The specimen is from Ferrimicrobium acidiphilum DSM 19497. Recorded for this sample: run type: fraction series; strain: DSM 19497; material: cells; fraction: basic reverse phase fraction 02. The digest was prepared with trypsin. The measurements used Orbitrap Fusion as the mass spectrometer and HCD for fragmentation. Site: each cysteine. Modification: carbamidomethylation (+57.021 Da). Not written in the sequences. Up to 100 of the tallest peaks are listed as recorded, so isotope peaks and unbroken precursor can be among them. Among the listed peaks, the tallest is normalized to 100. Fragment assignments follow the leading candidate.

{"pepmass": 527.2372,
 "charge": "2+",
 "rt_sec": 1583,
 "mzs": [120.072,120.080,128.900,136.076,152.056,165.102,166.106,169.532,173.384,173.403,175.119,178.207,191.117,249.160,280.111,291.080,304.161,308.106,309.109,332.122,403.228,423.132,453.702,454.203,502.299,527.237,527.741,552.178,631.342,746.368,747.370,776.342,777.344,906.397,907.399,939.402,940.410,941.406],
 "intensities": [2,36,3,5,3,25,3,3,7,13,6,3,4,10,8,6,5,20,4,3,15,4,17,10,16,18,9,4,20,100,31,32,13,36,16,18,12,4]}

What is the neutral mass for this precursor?
1052.460 Da, found by subtracting 1.00728 from the m/z and multiplying the difference by 2.

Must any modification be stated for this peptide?
No.

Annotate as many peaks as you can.
imm. F 120.080; y1 175.119; a2 280.111; y2 304.161; b2 308.106; b2 13C 309.109; y3 403.228; b3 423.132; y7++ 453.702; y7++ 13C 454.203; y4 502.299; precursor++ 527.237; precursor++ 13C 527.741; b4 552.178; y5 631.342; y6 746.368; y6 13C 747.370; y7 906.397; y7 13C 907.399

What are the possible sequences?
* FCDEVVER, 99%

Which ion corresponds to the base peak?
The ion y6 gives the peak at m/z 746.368; it corresponds to the last 6 residues (DEVVER), charge 1+.

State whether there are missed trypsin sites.
No, none.